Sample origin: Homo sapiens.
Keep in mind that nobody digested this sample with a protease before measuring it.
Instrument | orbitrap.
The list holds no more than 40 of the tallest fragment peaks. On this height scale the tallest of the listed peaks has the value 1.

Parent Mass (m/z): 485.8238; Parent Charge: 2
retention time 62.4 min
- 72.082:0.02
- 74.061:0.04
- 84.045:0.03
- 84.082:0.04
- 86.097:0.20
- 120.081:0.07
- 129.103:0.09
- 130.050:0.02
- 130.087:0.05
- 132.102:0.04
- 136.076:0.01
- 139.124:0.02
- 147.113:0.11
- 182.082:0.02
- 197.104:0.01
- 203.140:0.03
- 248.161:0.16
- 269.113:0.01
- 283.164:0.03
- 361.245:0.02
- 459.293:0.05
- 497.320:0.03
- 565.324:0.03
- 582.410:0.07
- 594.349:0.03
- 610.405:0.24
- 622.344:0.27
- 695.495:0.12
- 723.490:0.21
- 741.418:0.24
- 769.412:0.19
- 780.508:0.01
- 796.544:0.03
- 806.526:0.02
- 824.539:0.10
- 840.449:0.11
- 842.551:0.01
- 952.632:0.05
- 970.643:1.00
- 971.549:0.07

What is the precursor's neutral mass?
By the relation M = (m/z − 1.00728) × 2, M is 969.633 Da.

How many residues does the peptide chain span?
The peptide has 9 residues.

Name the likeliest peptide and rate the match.
GRLLGIITK (confident)

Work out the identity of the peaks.
y1+ 147.113; y2+ 248.161; y3+ 361.245; b5+ 497.320; b6+ 610.405; b7+ 723.490; b8+ 824.539; y1-H2O+ 129.103; y1-NH3+ 130.087; b2-NH3+ 197.104; b8-H2O+ 806.526; a6+ 582.410; a7+ 695.495; a8+ 796.544; precursor+ 970.643; T immonium 74.061; K-NH3 immonium 84.082; L/I immonium 86.097

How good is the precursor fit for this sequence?
Since the calculated m/z is 485.8240, the error works out to -0.5 ppm.